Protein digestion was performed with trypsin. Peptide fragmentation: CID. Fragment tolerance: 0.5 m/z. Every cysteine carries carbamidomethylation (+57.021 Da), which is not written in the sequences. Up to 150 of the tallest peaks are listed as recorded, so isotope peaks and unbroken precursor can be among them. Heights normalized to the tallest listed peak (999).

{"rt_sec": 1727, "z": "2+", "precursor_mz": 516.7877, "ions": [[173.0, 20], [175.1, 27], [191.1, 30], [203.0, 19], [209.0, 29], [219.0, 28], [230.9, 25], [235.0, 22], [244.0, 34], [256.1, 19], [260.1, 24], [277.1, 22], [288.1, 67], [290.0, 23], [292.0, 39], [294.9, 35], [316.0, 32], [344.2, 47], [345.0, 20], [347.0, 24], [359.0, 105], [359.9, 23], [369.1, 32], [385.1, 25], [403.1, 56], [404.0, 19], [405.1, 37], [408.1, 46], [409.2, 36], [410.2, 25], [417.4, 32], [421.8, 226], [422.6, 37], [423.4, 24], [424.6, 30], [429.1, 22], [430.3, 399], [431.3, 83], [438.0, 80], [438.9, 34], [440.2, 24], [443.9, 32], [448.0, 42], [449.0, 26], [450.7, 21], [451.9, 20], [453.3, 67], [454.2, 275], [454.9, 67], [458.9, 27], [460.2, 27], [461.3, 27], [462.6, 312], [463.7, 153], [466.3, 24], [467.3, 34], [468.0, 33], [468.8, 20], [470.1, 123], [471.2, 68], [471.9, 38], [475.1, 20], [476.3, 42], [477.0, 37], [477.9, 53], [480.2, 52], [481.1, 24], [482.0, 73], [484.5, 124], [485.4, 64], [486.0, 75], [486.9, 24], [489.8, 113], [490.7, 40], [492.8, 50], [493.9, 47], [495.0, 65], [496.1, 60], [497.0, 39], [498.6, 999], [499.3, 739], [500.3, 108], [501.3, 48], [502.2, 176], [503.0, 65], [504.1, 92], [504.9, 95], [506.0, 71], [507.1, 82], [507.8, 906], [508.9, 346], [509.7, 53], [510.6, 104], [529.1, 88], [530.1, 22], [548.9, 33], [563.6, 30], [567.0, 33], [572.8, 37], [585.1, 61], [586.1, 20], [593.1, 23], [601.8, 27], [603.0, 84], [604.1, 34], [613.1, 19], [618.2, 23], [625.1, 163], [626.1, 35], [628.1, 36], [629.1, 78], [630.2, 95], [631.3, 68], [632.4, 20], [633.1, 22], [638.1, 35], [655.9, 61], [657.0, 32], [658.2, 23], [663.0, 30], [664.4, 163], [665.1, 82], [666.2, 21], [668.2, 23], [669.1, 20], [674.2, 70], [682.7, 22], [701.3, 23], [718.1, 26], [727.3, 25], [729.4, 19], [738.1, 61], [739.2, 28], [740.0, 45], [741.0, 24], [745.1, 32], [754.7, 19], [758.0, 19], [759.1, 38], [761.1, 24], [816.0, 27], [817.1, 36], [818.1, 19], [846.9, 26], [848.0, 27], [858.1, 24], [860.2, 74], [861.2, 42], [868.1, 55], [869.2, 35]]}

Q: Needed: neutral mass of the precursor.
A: Neutral mass: 1031.561 Da; formula: (m/z − 1.00728) × 2.

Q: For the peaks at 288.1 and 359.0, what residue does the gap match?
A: The difference is 70.9, which corresponds to alanine (A), residue mass 71.0.

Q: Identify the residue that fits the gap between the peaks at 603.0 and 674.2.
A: Between the peaks lies a gap of 71.2, matching alanine (A), for which the residue mass is 71.0.

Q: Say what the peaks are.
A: 288.1 y2; 359.0 y3; 359.9 y3 isotope; 403.1 b4; 404.0 b4 isotope; 421.8 y8-H2O++; 430.3 y4; 431.3 y4 isotope; 504.1 b5; 507.8 parent-H2O++; 529.1 y5; 530.1 y5 isotope; 603.0 b6; 604.1 b6 isotope; 630.2 y6; 674.2 b7; 745.1 b8

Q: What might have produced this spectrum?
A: ATTETVAALR (confident)